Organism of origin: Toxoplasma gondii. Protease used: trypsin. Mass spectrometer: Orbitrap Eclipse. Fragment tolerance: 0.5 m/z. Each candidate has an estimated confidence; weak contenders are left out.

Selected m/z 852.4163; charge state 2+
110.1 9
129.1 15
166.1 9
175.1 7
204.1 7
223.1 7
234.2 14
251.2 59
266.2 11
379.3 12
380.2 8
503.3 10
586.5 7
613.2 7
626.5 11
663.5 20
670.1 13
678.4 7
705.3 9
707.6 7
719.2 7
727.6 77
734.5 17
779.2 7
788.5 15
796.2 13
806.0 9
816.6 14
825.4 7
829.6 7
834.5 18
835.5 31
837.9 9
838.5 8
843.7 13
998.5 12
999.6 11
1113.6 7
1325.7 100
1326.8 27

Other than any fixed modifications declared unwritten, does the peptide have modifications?
No.

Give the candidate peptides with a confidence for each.
1. LHKPDDGHVSDAWAR: 99%

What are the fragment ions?
y1	175.1
y4	503.3
y6	705.3
y9	998.5
y10	1113.6
y12	1325.7
y12 2+	663.5
y13 2+	727.6
y14 2+	796.2
b2	251.2
b3	379.3
b2-NH3	234.2
a2	223.1
a6	678.4
p-H2O 2+	843.7
imm H	110.1
y12 M+1	1326.8

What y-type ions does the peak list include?
y1, y4, y6, y9, y10, y12, y13 and y14.

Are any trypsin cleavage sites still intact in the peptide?
No missed cleavages.